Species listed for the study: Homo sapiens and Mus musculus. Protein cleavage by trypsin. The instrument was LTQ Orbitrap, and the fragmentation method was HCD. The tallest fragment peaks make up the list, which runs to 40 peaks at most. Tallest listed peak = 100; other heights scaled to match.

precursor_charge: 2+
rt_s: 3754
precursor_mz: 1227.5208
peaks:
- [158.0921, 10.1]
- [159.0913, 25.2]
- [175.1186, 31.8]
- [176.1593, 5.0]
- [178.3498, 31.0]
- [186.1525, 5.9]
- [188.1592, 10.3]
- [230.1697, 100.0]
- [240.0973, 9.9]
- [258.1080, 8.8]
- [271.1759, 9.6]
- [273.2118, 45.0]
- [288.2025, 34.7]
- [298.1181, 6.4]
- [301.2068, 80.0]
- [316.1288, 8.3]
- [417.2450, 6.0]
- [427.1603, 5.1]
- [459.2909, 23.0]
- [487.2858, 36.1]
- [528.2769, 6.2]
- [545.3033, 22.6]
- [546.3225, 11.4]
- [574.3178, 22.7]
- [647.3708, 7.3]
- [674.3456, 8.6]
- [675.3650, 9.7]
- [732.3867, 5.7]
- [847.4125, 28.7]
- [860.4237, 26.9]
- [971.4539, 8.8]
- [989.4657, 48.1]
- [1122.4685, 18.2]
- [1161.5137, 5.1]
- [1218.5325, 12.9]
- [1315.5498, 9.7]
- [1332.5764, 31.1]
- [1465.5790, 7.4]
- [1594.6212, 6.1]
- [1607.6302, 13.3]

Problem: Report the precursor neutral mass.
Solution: 2453.027 Da, i.e. (m/z − 1.00728) × 2.

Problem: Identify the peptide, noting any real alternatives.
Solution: (tmt)-AWSTGDC(cam)DNGGDEWEQEIR (secure)

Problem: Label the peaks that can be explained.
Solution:
| m/z | ion |
|---|---|
| 230.1697 | intact tag |
| 301.2068 | b1 |
| 989.4657 | y7 |
| 273.2118 | a1 |
| 487.2858 | b2 |
| 288.2025 | y2 |
| 175.1186 | y1 |
| 1332.5764 | y11 |
| 847.4125 | b6 |
| 860.4237 | y6 |
| 159.0913 | imm(W) |
| 459.2909 | a2 |
| 574.3178 | b3 |
| 545.3033 | y4 |
| 1122.4685 | b8 |
| 1607.6302 | y13 |
| 1218.5325 | y10 |
| 546.3225 | a3 |
| 158.0921 | y1-NH3 |
| 240.0973 | internal EQ-H2O |
| 1315.5498 | y11-NH3 |
| 675.3650 | b4 |
| 271.1759 | y2-NH3 |
| 258.1080 | internal EQ |
| 971.4539 | y7-H2O |
| 674.3456 | y5 |
| 316.1288 | internal EW |
| 1465.5790 | b12 |
| 647.3708 | a4 |
| 298.1181 | internal EW-H2O |
| 528.2769 | y4-NH3 |
| 1594.6212 | b13 |
| 417.2450 | y3 |
| 732.3867 | b5 |
| 1161.5137 | y9 |

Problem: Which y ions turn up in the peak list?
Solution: y1, y2, y3, y4, y5, y6, y7, y9, y10, y11 and y13.

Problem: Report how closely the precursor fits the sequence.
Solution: Theoretical m/z = 1227.5269, thus error = -5.0 ppm.

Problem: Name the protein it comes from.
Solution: Serine/threonine-protein phosphatase CPPED1 (CPPED1, Q9BRF8, Homo sapiens), residues 48 to 66.

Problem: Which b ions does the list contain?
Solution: b1, b2, b3, b4, b5, b6, b8, b12 and b13.